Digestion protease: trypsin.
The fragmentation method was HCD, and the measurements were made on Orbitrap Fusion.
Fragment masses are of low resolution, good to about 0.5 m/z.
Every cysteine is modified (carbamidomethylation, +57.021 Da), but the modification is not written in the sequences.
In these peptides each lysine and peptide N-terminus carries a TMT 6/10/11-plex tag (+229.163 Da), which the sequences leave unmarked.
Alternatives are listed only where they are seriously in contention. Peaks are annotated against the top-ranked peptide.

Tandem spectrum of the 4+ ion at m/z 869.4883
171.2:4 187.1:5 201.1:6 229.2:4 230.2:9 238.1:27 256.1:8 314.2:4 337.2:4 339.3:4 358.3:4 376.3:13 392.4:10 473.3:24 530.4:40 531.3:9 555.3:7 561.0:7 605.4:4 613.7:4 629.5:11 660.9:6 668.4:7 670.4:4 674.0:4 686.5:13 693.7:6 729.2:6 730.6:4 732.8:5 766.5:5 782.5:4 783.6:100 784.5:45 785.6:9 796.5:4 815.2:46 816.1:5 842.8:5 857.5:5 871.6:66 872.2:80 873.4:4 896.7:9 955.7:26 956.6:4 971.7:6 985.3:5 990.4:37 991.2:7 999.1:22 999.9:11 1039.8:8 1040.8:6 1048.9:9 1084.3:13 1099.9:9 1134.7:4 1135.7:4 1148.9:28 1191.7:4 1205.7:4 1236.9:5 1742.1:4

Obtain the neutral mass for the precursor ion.
Multiplying (m/z − 1.00728) by 4 gives a neutral mass of 3473.924 Da.

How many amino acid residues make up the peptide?
The peptide is 30 residues long.

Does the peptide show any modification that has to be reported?
No modifications to list.

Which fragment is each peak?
{"y1 +K": 376.3, "y2 +P": 473.3, "y3 +G": 530.4, "y4 +V": 629.5, "y5 +G": 686.5, "y6 +P": 783.6, "y6²⁺": 392.4, "y7 +L": 896.7, "b2²⁺ +QT": 230.2, "b5 +SAI": 730.6, "b7 +LQ": 971.7, "b9 +QH": 1236.9, "b11²⁺ +YG": 729.2, "b13²⁺ +GD": 815.2, "b14 +I": 1742.1, "b14²⁺": 871.6, "b16²⁺ +PA": 955.7, "b17²⁺ +S": 999.1, "b18²⁺ +V": 1048.9, "b19²⁺ +A": 1084.3, "b20²⁺ +E": 1148.9, "y5-H2O": 668.4, "y6-NH3": 766.5, "b17-H2O²⁺": 990.4, "b18-H2O²⁺": 1039.8, "y3+i": 531.3, "y6+i": 784.5}

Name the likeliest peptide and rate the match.
QTSAILQQHYGGDIPASVAELVALPGVGPK - high

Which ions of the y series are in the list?
y1, y2, y3, y4, y5, y6 and y7.

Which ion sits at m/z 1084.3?
The peak at m/z 1084.3 comes from b19²⁺, that is, the first 19 residues (QTSAILQQHYGGDIPASVA), charge 2+.